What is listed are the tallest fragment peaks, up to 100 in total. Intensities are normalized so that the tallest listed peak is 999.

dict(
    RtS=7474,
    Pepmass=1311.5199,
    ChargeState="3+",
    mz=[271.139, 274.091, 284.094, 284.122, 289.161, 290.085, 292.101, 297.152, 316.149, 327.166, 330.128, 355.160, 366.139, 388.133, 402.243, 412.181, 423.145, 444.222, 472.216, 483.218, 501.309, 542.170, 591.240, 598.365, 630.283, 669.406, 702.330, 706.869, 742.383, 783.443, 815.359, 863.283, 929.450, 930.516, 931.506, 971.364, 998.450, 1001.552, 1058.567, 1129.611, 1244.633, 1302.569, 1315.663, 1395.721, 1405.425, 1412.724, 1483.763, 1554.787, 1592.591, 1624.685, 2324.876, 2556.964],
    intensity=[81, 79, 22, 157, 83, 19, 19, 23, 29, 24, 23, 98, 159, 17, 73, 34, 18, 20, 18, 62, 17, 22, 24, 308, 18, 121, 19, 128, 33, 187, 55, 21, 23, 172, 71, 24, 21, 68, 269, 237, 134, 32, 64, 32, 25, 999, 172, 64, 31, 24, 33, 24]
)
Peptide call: GVNFAEEPMHS(ph)DS(ph)EDGEEEEAAPADAGAFNAPVINR, very likely
Modified residues: phosphorylation on S11 and phosphorylation on S13
Calculated monoisotopic mass: 3931.5558 Da
Precursor error: -4.5 ppm
Explained intensity: 81%
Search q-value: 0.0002
Organism: Macaca mulatta
Observed mass: 3931.538 Da
Order not fixed by the main ion series: G1-N3, F4-E20, N35-R36
Assigned peaks: 271.139 [b3] | 284.122 [internal PAD] | 289.161 [y2] | 330.128 [internal AEE] | 355.160 [internal APAD] | 388.133 [internal EEE] | 402.243 [y3] | 412.181 [internal PADAG] | 472.216 [b5-NH3] | 483.218 [internal PADAGA] | 501.309 [y4] | 598.365 [y5] | 669.406 [y6] | 706.869 [y14^2] | 742.383 [y15^2] | 783.443 [y7] | 930.516 [y8] | 1001.552 [y9] | 1058.567 [y10] | 1129.611 [y11] | 1244.633 [y12] | 1315.663 [y13] | 1395.721 [y14-NH3] | 1412.724 [y14] | 1483.763 [y15] | 1554.787 [y16] | 1592.591 [b14-H3PO4]

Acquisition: The study's record names Macaca mulatta and Rattus norvegicus. Experimental condition: material: dorsolateral prefrontal cortex; time: 15.5 years of age; age group: young; extract: heat-stable fraction, TiO2 phosphopeptide enrichment. Proteins were digested with trypsin. Spectra were acquired on Q Exactive.